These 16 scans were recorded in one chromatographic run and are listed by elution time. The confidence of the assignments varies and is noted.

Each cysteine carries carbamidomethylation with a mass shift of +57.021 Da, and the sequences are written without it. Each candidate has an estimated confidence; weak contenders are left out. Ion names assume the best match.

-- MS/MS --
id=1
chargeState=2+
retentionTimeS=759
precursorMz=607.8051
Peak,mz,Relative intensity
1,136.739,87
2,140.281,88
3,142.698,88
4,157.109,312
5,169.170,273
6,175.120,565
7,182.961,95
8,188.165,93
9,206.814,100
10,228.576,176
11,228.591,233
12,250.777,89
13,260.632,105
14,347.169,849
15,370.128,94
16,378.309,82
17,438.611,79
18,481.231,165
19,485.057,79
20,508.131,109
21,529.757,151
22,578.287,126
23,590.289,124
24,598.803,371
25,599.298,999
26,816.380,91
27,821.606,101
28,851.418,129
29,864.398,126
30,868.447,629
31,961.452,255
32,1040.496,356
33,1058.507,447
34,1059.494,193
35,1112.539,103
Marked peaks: 157.109 (y1-H2O) | 175.120 (y1) | 347.169 (y3) | 481.231 (y9²⁺) | 529.757 (y10²⁺) | 598.803 (prec-H2O²⁺) | 599.298 (prec-NH3²⁺) | 851.418 (b8-NH3) | 864.398 (y8) | 868.447 (b8) | 961.452 (y9) | 1040.496 (b10) | 1058.507 (y10)
Peptide matches: {"RPPPAPHDGDR": "99%"}
Explained intensity: 67%
Bond coverage: 5 of 10
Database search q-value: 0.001

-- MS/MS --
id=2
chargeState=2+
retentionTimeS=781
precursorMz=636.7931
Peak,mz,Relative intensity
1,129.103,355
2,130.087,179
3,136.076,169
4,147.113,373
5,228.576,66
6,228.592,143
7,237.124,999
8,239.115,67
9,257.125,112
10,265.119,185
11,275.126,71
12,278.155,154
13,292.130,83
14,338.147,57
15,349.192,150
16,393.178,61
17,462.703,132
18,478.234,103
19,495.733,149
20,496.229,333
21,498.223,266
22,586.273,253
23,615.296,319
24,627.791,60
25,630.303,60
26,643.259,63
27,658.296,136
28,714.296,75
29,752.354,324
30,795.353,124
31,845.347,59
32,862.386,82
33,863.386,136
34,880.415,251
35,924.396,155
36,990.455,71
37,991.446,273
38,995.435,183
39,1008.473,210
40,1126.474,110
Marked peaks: 129.103 (y1-H2O) | 130.087 (y1-NH3) | 136.076 (immonium Y) | 147.113 (y1) | 237.124 (a2) | 257.125 (internal QQ) | 265.119 (b2) | 275.126 (internal HH) | 278.155 (y2) | 292.130 (internal YQ) | 338.147 (internal HEA) | 349.192 (y3) | 393.178 (b3) | 462.703 (b7²⁺) | 478.234 (y4) | 495.733 (y8-H2O²⁺) | 496.229 (y8-NH3²⁺) | 498.223 (b8²⁺) | 586.273 (y9²⁺) | 615.296 (y5) | 627.791 (prec-H2O²⁺) | 630.303 (a5) | 658.296 (b5) | 752.354 (y6) | 795.353 (b6) | 863.386 (y7-NH3) | 880.415 (y7) | 924.396 (b7) | 990.455 (y8-H2O) | 991.446 (y8-NH3) | 995.435 (b8) | 1008.473 (y8) | 1126.474 (b9)
Peptide matches: {"TYQQHHEAMK": "99%"}
Explained intensity: 92%
Bond coverage: 9 of 9
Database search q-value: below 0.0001

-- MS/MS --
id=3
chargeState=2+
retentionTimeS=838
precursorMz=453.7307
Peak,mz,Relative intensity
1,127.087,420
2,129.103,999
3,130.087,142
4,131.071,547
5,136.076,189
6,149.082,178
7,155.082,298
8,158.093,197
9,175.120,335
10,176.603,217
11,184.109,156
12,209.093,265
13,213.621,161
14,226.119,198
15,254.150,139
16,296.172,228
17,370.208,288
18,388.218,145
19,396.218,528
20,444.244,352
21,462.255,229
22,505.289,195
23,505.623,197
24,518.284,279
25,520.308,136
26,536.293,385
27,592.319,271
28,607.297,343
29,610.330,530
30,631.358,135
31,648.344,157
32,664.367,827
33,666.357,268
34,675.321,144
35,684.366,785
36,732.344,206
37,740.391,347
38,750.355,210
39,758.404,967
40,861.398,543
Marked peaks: 158.093 (y1-NH3) | 175.120 (y1) | 226.119 (b2-NH3) | 675.321 (b6) | 732.344 (b7)
Peptide matches: {"KNNFGNGR": "55%"}

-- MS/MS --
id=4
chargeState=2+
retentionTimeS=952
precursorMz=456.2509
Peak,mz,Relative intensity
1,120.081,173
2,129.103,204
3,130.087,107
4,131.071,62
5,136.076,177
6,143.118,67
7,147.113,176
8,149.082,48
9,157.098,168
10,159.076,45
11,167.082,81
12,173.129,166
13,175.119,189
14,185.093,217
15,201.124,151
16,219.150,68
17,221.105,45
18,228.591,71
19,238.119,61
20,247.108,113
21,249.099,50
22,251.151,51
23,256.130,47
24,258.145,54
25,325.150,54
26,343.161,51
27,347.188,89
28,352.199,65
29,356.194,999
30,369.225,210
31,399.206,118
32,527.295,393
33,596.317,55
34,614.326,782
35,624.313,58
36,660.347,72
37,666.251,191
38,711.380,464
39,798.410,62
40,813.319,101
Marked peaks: 157.098 (internal SP-CO) | 159.076 (internal SA) | 167.082 (internal SP-H2O) | 173.129 (a2) | 175.119 (y1) | 185.093 (internal SP) | 201.124 (b2) | 238.119 (internal PSA-H2O) | 256.130 (internal PSA) | 343.161 (internal SPSA) | 347.188 (y7-H2O²⁺) | 352.199 (y3-NH3) | 356.194 (y7²⁺) | 369.225 (y3) | 527.295 (y5) | 596.317 (y6-H2O) | 614.326 (y6) | 711.380 (y7) | 798.410 (y8)
Peptide matches: {"LSPSASPPR": "99%"}
Explained intensity: 68%
Bond coverage: 6 of 8
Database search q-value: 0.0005

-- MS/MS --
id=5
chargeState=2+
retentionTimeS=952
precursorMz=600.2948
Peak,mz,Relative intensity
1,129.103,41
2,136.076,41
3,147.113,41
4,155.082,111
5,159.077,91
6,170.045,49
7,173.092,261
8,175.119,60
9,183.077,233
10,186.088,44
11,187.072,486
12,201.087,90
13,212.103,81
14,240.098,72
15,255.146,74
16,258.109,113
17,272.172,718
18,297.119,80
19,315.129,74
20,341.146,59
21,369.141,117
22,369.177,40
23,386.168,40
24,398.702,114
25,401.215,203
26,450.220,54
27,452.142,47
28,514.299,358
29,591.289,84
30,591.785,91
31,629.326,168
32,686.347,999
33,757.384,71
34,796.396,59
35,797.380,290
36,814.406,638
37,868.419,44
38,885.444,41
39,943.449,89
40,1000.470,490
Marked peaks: 129.103 (y1-H2O) | 147.113 (y1) | 450.220 (y4) | 591.289 (prec-H2O²⁺) | 591.785 (prec-NH3²⁺) | 757.384 (y7) | 868.419 (y8-NH3) | 885.444 (y8)
Peptide matches: {"QWQGHISSEK": "90%"}
Explained intensity: 7%
Bond coverage: 4 of 9
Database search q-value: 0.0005

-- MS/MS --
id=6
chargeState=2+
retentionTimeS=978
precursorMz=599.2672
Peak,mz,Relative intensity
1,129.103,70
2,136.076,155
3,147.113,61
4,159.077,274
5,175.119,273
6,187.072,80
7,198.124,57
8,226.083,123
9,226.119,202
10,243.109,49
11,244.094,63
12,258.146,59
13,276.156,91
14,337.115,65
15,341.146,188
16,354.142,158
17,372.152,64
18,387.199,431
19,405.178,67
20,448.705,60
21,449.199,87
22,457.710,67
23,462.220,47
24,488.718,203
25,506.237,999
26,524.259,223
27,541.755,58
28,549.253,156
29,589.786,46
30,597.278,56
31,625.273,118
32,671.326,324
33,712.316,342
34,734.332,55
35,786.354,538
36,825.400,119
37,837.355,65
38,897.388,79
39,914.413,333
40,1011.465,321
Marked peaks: 159.077 (a2) | 175.119 (y1) | 187.072 (b2) | 198.124 (internal PQ-CO) | 226.119 (internal PQ) | 244.094 (internal QD) | 341.146 (internal PQD) | 387.199 (y3) | 448.705 (y7-H2O²⁺) | 449.199 (y7-NH3²⁺) | 457.710 (y7²⁺) | 506.237 (y8²⁺) | 524.259 (y4) | 541.755 (y9²⁺) | 625.273 (internal PQDFH) | 671.326 (y5) | 786.354 (y6) | 897.388 (y7-NH3) | 914.413 (y7) | 1011.465 (y8)
Peptide matches: {"DAPQDFHPDR": "99%"}
Explained intensity: 70%
Bond coverage: 8 of 9
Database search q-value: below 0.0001

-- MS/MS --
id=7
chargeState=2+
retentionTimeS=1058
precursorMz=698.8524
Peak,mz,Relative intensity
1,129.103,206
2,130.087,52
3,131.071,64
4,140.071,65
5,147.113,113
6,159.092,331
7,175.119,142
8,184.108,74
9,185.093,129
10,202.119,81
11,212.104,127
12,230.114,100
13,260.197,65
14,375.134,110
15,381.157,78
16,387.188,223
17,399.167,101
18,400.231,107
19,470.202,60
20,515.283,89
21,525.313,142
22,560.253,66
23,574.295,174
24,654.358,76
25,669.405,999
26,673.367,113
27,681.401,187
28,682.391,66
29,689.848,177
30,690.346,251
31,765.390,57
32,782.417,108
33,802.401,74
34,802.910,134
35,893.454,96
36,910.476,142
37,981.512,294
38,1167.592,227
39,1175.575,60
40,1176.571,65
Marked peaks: 129.103 (y1-H2O) | 130.087 (y1-NH3) | 147.113 (y1) | 159.092 (immonium W) | 202.119 (a2) | 212.104 (b2-H2O) | 230.114 (b2) | 260.197 (y2) | 399.167 (b3-NH3) | 470.202 (b4-NH3) | 525.313 (y4) | 560.253 (b9-H2O²⁺) | 654.358 (y5) | 689.848 (prec-H2O²⁺) | 690.346 (prec-NH3²⁺) | 765.390 (y6-NH3) | 782.417 (y6) | 893.454 (y7-NH3) | 910.476 (y7) | 981.512 (y8) | 1167.592 (y9)
Peptide matches: {"QTWAQQEHQLK": "99%"}
Explained intensity: 49%
Bond coverage: 8 of 10
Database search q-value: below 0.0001

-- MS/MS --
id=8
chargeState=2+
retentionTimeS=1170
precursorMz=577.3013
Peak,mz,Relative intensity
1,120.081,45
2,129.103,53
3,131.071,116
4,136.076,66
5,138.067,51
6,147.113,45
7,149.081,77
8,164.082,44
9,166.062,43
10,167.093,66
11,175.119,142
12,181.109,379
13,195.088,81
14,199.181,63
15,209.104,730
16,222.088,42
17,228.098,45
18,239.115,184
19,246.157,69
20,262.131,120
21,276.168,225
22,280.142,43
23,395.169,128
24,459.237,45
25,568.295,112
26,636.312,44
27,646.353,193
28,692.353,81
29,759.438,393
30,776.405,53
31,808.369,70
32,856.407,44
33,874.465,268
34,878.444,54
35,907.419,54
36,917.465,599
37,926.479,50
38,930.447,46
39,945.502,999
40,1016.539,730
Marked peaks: 175.119 (y1) | 181.109 (a2) | 209.104 (b2) | 262.131 (b3-H2O) | 276.168 (y2) | 280.142 (b3) | 395.169 (b4) | 568.295 (prec-H2O²⁺) | 636.312 (b7) | 646.353 (y6) | 759.438 (y7) | 874.465 (y8) | 878.444 (b9) | 945.502 (y9) | 1016.539 (y10)
Peptide matches: {"HAADLGALETR": "99%"}
Explained intensity: 68%
Bond coverage: 8 of 10
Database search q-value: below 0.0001

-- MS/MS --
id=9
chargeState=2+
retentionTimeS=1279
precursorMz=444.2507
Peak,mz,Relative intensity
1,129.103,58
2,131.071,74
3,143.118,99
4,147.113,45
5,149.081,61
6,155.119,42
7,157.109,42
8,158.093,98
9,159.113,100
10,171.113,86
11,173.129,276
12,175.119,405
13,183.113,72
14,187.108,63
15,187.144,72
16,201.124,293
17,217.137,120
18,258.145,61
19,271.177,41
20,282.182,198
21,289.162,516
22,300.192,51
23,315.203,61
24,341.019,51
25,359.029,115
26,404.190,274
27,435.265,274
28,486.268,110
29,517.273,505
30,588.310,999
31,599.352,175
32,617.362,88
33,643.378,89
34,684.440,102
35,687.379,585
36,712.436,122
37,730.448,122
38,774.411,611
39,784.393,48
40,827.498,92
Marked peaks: 143.118 (internal VA-CO) | 157.109 (y1-H2O) | 158.093 (y1-NH3) | 159.113 (internal SV-CO) | 171.113 (internal VA) | 173.129 (a2) | 175.119 (y1) | 183.113 (b2-H2O) | 187.108 (internal SV) | 201.124 (b2) | 258.145 (internal SVA) | 282.182 (b3-H2O) | 289.162 (y3) | 300.192 (b3) | 404.190 (y4) | 517.273 (y5) | 588.310 (y6) | 687.379 (y7) | 774.411 (y8)
Peptide matches: {"LSVALDGGR": "99%"}
Explained intensity: 73%
Bond coverage: 7 of 8
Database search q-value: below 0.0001
Likely interfering peptide: RLSELLR/2 at m/z 443.78, with 486.268 (b4) | 599.352 (b5) | 617.362 (y5) | 712.436 (b6) | 730.448 (y6)

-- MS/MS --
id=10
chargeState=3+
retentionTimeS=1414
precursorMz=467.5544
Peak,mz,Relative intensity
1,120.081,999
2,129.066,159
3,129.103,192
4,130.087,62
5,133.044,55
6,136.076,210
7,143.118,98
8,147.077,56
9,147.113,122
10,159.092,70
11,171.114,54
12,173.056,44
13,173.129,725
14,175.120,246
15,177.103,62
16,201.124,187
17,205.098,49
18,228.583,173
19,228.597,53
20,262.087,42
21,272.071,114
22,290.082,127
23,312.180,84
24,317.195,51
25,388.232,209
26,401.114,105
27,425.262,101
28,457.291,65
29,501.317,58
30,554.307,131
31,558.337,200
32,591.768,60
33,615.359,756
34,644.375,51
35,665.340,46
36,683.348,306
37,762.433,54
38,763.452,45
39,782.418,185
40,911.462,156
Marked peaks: 133.044 (immonium C(cam)) | 173.129 (a2) | 175.120 (y1) | 201.124 (b2) | 312.180 (y2) | 425.262 (y3) | 554.307 (y4) | 591.768 (y9-H2O²⁺) | 665.340 (y5-H2O) | 683.348 (y5) | 782.418 (y6) | 911.462 (y7)
Peptide matches: {"SLECEVEELHR": "99%"}
Explained intensity: 35%
Bond coverage: 8 of 10
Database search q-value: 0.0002
Likely interfering peptide: DGFGGLAAAR/2 at m/z 467.74, with 173.056 (b2) | 317.195 (y3) | 388.232 (y4) | 501.317 (y5) | 558.337 (y6) | 615.359 (y7) | 762.433 (y8)

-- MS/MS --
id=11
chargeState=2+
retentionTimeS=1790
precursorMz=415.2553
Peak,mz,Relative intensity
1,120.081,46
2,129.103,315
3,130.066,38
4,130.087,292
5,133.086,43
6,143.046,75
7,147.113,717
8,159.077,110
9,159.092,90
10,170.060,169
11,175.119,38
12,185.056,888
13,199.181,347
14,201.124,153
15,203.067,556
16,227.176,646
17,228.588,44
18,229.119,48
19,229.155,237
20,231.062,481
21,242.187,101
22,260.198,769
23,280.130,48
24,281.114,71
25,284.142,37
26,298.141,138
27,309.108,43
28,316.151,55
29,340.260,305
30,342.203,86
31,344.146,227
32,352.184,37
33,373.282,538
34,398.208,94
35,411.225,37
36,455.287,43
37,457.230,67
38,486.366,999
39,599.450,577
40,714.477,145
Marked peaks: 129.103 (y1-H2O) | 130.087 (y1-NH3) | 147.113 (y1) | 199.181 (internal IL-CO) | 201.124 (internal DI-CO) | 203.067 (a2) | 227.176 (internal IL) | 229.119 (internal DI) | 231.062 (b2) | 242.187 (y2-H2O) | 260.198 (y2) | 316.151 (a3) | 340.260 (internal ILL) | 342.203 (internal DIL) | 344.146 (b3) | 373.282 (y3) | 455.287 (internal DILL) | 457.230 (b4) | 486.366 (y4) | 599.450 (y5) | 714.477 (y6)
Peptide matches: {"DDILLLK": "99%"}
Explained intensity: 77%
Bond coverage: 6 of 6
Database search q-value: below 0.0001

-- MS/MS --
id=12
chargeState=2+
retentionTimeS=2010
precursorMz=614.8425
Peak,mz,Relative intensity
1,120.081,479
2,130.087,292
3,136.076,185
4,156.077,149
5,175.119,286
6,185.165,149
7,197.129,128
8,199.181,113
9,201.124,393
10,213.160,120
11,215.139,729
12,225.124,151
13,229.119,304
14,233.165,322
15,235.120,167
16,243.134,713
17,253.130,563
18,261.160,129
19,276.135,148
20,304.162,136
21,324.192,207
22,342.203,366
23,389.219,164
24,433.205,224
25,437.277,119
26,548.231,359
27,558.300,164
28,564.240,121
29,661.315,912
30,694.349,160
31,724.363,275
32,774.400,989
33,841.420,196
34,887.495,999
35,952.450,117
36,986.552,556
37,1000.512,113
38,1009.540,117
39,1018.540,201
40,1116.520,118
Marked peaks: 175.119 (y1) | 185.165 (internal LV-CO) | 201.124 (internal LD-CO) | 213.160 (internal LV) | 215.139 (a2) | 225.124 (b2-H2O) | 229.119 (internal LD) | 243.134 (b2) | 304.162 (y2) | 324.192 (b3-H2O) | 342.203 (b3) | 433.205 (y3) | 437.277 (b4-H2O) | 548.231 (y4) | 661.315 (y5) | 774.400 (y6) | 986.552 (y8)
Peptide matches: {"ELVLLLDEER": "99%"}
Explained intensity: 55%
Bond coverage: 8 of 9
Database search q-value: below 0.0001

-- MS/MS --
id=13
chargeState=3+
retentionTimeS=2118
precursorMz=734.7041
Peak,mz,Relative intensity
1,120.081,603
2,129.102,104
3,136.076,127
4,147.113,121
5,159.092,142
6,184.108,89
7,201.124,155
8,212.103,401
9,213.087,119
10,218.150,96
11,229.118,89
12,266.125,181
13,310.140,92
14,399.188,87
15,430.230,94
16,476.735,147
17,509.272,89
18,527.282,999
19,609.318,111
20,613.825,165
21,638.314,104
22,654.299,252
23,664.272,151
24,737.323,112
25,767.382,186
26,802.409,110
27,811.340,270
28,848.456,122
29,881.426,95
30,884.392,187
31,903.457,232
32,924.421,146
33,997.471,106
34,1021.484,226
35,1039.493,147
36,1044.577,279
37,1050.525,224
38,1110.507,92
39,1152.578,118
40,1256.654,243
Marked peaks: 120.081 (immonium F) | 129.102 (y1-H2O) | 136.076 (immonium Y) | 147.113 (y1) | 201.124 (y2-NH3) | 213.087 (internal PD) | 218.150 (y2) | 266.125 (b2) | 310.140 (internal PPD) | 430.230 (y4) | 476.735 (b8²⁺) | 509.272 (y5-H2O) | 527.282 (y5) | 638.314 (y6-NH3) | 654.299 (b5) | 767.382 (b6) | 802.409 (y7) | 881.426 (b7) | 903.457 (y8) | 1021.484 (b9-H2O) | 1039.493 (b9) | 1050.525 (y9) | 1152.578 (b10)
Peptide matches: {"HQPYQLNASLFTFQPPDAK": "99%"}
Explained intensity: 62%
Bond coverage: 13 of 18
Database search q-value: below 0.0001

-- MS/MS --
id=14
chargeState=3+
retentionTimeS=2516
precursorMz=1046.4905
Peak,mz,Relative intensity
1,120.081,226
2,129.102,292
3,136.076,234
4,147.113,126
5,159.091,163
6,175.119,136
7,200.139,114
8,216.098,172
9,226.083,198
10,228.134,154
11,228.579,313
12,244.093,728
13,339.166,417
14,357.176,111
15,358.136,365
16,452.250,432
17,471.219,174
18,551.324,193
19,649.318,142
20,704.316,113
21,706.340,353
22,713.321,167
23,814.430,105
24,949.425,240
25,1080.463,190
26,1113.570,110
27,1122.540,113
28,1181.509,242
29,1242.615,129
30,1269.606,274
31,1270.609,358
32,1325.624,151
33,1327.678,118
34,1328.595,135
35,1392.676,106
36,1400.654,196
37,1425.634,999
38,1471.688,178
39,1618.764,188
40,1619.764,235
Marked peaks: 120.081 (immonium F) | 129.102 (y1-H2O) | 147.113 (y1) | 200.139 (internal NL-CO) | 216.098 (a2) | 226.083 (b2-H2O) | 228.134 (internal NL) | 244.093 (b2) | 339.166 (internal ENL-H2O) | 357.176 (internal ENL) | 358.136 (b3) | 471.219 (b4) | 649.318 (y5) | 704.316 (y12-H2O²⁺) | 706.340 (y6) | 713.321 (y12²⁺) | 949.425 (y8) | 1080.463 (y9) | 1181.509 (y10) | 1269.606 (y22²⁺) | 1325.624 (y23-NH3²⁺) | 1425.634 (y12)
Peptide matches: {"NENLEGELESLKENLPFTMNEGPFEEK": "90%"}
Explained intensity: 63%
Bond coverage: 11 of 26
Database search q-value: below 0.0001

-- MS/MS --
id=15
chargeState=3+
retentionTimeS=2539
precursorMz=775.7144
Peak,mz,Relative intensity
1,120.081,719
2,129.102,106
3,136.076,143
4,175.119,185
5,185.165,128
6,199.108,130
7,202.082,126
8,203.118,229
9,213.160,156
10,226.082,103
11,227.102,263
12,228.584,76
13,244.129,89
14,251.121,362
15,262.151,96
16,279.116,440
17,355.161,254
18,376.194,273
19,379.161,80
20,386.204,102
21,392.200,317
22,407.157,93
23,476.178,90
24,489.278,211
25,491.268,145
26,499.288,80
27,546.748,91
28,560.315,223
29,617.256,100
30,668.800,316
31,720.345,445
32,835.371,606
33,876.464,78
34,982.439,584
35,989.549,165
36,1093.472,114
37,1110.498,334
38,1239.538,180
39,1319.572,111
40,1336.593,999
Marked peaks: 120.081 (immonium F) | 175.119 (y1) | 185.165 (internal LV-CO) | 199.108 (internal PE-CO) | 202.082 (internal SN) | 213.160 (internal LV) | 227.102 (internal PE) | 251.121 (a2) | 262.151 (y2) | 279.116 (b2) | 355.161 (internal PEQ) | 376.194 (y3) | 386.204 (internal LASN) | 392.200 (b3) | 489.278 (y4) | 491.268 (b4) | 546.748 (y9-H2O²⁺) | 560.315 (y5) | 617.256 (internal PEQFD) | 668.800 (y11²⁺) | 720.345 (y6) | 835.371 (y7) | 876.464 (b8) | 982.439 (y8) | 989.549 (b9) | 1093.472 (y9-NH3) | 1110.498 (y9) | 1239.538 (y10) | 1319.572 (y11-NH3) | 1336.593 (y11)
Peptide matches: {"FMLVLASNLPEQFDCAINSR": "99%"}
Explained intensity: 88%
Bond coverage: 15 of 19
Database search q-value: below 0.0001

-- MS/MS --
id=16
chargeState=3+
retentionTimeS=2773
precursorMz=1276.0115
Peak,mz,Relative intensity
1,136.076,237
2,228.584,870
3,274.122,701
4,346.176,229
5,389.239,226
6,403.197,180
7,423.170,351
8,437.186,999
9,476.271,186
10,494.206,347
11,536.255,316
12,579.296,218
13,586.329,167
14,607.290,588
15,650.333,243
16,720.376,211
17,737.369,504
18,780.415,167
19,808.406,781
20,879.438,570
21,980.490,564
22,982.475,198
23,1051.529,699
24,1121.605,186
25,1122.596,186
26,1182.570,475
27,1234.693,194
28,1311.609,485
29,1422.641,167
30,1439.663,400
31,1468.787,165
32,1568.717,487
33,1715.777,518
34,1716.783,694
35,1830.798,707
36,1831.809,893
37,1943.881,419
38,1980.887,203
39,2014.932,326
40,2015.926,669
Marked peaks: 136.076 (immonium Y) | 389.239 (y3) | 780.415 (y6) | 1121.605 (y9) | 1234.693 (y10) | 1468.787 (y12)
Peptide matches: {"LISLEQLSFLVLDEADTLLDESFLELVDYILEK": "60%"}
Likely interfering peptide: LCYVALDFEQEMATAASSSSLEK/2 at m/z 1275.59, with 274.122 (b2) | 437.186 (b3) | 476.271 (y4) | 536.255 (b4) | 607.290 (b5) | 650.333 (y6) | 720.376 (b6) | 737.369 (y7) | 808.406 (y8) | 879.438 (y9) | 980.490 (y10) | 982.475 (b8) | 1051.529 (y11) | 1182.570 (y12) | 1311.609 (y13) | 1439.663 (y14) | 1568.717 (y15) | 1715.777 (y16) | 1830.798 (y17) | 1943.881 (y18) | 2014.932 (y19)

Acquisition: The specimen is from Homo sapiens. The digesting enzyme was trypsin. Acquired on Orbitrap Exploris 480 with HCD.